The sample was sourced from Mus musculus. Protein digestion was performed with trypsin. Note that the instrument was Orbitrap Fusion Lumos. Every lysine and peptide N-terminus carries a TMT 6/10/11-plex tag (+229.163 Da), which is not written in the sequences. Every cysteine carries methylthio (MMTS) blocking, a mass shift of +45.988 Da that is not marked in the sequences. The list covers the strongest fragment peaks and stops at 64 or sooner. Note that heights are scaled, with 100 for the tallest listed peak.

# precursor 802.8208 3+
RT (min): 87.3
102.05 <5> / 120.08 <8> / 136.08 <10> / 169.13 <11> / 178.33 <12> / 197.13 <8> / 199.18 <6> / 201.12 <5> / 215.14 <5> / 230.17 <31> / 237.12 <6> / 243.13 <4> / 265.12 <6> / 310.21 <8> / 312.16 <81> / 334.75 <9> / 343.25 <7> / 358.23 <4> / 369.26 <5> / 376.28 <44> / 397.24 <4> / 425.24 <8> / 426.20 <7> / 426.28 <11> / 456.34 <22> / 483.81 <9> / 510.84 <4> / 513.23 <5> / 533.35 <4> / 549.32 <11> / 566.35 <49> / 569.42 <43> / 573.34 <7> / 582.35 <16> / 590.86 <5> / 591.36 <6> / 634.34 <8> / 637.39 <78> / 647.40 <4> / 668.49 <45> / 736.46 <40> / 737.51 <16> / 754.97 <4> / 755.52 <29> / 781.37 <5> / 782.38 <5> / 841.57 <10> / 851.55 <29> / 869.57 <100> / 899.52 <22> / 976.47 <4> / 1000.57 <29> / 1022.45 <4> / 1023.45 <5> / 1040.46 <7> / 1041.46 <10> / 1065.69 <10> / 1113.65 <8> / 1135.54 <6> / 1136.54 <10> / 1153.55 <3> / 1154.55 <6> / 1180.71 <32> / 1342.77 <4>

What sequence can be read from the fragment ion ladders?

Converting the precursor at m/z 802.8208 (3+) to neutral mass gives 2405.441 Da.

y ladder (C-terminus first), start = water + proton (19.018):
y1 376.28: +357.26 = K(+229.16)
y2 566.35: +190.07 = W(+3.99)
y3 637.39: +71.04 = A
y4 736.46: +99.07 = V
y5 899.52: +163.06 = Y
y6 1000.57: +101.05 = T
y7 1113.65: +113.08 = L/I
From the last y ion to the intact peptide (MH+): 1292.80 = an unassigned stretch

From the N-terminus, the b series, with one proton (1.007) as its origin:
b1 343.25: +342.24 = L/I with the terminal +229.16
b2 456.34: +113.09 = L/I
b3 569.42: +113.08 = L/I
b4 668.49: +99.07 = V
b5 755.52: +87.03 = S
b6 869.57: +114.05 = N
b8 1065.69: +196.12 = possibly P + V (order not shown)
b9 1180.71: +115.02 = D

Given the precursor mass, the b ion at 1180.71 and the y ion at 1113.65 break bonds that are 113.10 apart: L/I

The steps fix LLLVSN[196.12]DLLTYVAW[Trp->Kynurenin]K, where a mass stands for residues that they leave open. I and L are not distinguished.

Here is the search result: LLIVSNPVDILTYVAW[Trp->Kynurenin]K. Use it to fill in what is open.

196.12 Da is PV, whose residues add up to 196.121.
The peptide's calculated mass is 2405.434 Da.

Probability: 90%
Matched peaks: 376.28: y1, 566.35: y2, 637.39: y3, 736.46: y4, 899.52: y5, 1000.57: y6, 1113.65: y7, 343.25: b1, 456.34: b2, 569.42: b3, 668.49: b4, 755.52: b5, 869.57: b6, 1065.69: b8, 1180.71: b9, 549.32: y2-NH3, 737.51: b5-H2O, 851.55: b6-H2O, 841.57: a6, 169.13: int PV-CO, 197.13: int PV, 215.14: int LT, 237.12: int TY-CO, 265.12: int TY, 312.16: int PVD, 425.24: int PVDI, 426.20: int NPVD, 136.08: Imm-Y, 230.17: intact tag